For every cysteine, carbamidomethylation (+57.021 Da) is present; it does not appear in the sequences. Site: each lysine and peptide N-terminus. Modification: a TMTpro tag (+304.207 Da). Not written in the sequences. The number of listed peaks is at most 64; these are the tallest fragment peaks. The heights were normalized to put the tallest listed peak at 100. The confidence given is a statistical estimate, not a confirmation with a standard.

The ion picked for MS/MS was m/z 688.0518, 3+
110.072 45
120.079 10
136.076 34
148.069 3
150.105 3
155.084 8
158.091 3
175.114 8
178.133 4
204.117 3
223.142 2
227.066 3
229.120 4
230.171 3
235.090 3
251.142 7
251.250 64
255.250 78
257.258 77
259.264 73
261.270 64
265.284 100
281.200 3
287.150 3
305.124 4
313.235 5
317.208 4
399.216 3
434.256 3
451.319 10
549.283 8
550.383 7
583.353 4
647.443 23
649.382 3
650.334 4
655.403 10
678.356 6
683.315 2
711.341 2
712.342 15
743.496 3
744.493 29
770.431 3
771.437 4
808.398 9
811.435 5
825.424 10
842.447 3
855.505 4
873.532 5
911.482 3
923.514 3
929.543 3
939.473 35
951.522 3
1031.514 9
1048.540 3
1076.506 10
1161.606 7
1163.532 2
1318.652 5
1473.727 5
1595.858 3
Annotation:
mz,ion
110.072,immonium H
136.076,immonium Y
434.256,b1
451.319,y1
549.283,b2
550.383,y2
647.443,y3
712.342,b3
744.493,y4
825.424,b4
873.532,y5
911.482,a5
939.473,b5
1318.652,b8
Putative peptide: EDYLNHLEPPVK
Conf.: confident
Modifications: only the fixed ones; Monoisotopic mass: 2061.1392 Da; Error: -2.7 ppm; Matched intensity: 26%; Bonds covered: 10 of 11; Termini: one end was not made by the enzyme

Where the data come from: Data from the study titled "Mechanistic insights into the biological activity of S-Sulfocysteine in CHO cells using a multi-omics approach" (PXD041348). Material from Cricetulus griseus was analysed. Experimental condition: run type: fraction series; strain: CHO-K1 GS; material: cells; extract: tryptic peptides, high pH reversed-phase fraction; fraction: fraction 2. Proteolytic enzyme: trypsin. The instrument was timsTOF Pro.